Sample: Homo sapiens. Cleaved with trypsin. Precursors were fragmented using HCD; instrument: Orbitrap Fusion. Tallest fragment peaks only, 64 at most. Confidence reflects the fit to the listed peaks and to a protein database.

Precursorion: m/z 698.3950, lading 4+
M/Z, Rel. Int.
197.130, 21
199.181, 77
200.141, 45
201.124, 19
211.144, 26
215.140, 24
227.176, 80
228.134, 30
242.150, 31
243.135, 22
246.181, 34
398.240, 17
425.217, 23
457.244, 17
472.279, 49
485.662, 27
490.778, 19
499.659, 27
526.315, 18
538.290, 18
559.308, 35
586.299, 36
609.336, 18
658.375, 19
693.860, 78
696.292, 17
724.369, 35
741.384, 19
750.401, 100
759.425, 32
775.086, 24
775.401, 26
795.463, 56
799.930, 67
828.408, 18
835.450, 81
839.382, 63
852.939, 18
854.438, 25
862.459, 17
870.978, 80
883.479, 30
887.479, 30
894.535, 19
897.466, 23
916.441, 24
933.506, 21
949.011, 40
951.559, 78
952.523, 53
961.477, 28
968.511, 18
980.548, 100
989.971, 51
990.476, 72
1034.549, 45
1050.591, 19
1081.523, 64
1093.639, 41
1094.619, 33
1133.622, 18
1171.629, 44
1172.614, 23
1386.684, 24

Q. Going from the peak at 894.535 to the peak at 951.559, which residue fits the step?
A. The gap amounts to 57.024; the matching residue is glycine (G) at residue mass 57.021.

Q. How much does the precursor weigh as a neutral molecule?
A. 2789.551 Da, from (m/z − 1.00728) × 4.

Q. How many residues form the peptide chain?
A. It contains 27 residues.

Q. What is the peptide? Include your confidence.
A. LLIEPTAGVGVAAVLSQHFQTVSPEVK
Conf.: 99%
Other candidates: none found

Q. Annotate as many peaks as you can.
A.
y2: 246.18
y4: 472.28
y5: 559.31
y6: 658.38
y7: 759.43
y8: 887.48
y9: 1034.55
y10: 1171.63
y10++: 586.30
y12: 1386.68
y12++: 693.86
y13++: 750.40
y14++: 799.93
y15++: 835.45
y16++: 870.98
y18++: 949.01
b2: 227.18
b8: 795.46
b9: 894.54
b10: 951.56
b19++: 952.52
y13-H2O++: 741.38
y16-NH3++: 862.46
a2: 199.18
int. LS: 201.12
int. IE-CO: 215.14
int. AGV: 228.13
int. VAA: 242.15
int. IE: 243.14

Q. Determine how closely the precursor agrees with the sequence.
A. The calculated value is m/z 698.3905, and the resulting error is +6.5 ppm.